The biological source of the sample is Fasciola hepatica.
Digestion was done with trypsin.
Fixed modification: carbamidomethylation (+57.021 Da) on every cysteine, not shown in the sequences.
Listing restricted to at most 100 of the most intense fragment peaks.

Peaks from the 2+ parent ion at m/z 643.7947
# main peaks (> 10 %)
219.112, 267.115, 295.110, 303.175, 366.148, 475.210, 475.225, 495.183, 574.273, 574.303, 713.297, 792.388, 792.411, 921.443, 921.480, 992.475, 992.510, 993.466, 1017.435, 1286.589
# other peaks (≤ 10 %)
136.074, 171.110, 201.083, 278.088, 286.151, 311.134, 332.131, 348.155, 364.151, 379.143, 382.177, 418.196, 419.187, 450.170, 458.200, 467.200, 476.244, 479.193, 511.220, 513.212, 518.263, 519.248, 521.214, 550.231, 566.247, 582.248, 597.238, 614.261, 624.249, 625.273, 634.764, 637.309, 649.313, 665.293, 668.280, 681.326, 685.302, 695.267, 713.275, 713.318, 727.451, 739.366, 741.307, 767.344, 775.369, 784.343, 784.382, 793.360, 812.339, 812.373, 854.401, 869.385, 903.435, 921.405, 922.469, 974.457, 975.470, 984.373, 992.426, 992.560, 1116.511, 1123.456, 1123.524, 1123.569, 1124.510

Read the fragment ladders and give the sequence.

The precursor m/z of 643.7947 at charge 2+ translates to a neutral mass of 1285.575 Da.

Take water plus a proton (19.018) as the start and read the y series from the C-terminus:
y2 303.175: +284.157 = a gap consistent with Q + R
y4 475.225: +172.050 = a gap consistent with D + G
y5 574.303: +99.078 = V
y 921.443: +347.140 = a gap of unknown composition
y 992.475: +71.032 = A
y 1123.524: +131.049 = M
MH+ minus the last y ion: 163.06 = Y

b ions read from the N-terminal end; the starting point is a proton (1.007):
b2 295.110: +294.103 = a gap consistent with F + M(+15.99), or M + Y
b3 366.148: +71.038 = A
b4 495.183: +129.035 = E
b6 713.297: +218.114 = a gap consistent with A + F
b7 812.373: +99.076 = V
b8 869.385: +57.012 = G
Step from the final b ion to the whole peptide (MH+ - H2O): 399.19 = a gap of unknown composition

Between the cleavages of b 869.385 and y 303.175, by the precursor mass: 115.03 = D

From these steps alone: YMAE{218.114}VGD{284.157}.

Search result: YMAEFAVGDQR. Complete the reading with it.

- FA: calculated 218.106, observed 218.114
- QR: calculated 284.160, observed 284.157
Total: 1285.576 Da calculated, 1285.575 Da from the precursor.

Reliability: almost certain, 99%
Fragment ions: y9+ 992.475, p+ 1286.589, a2+ 267.115, y2+ 303.175, y7+ 792.388, y4+ 475.225, int FA 219.112, b2+ 295.110, y5+ 574.303, y8+ 921.443, b3+ 366.148, b4+ 495.183, b6+ 713.297, b7+ 812.373, immonium Y 136.074, int AEF 348.155, a6+ 685.302, y8-H2O+ 903.435, int MAEF 479.193, y10+ 1123.524, y2-NH3+ 286.151, y4-NH3+ 458.200, b8+ 869.385, b5-H2O+ 624.249, y9-NH3+ 975.470, y7-NH3+ 775.369, y9-H2O+ 974.457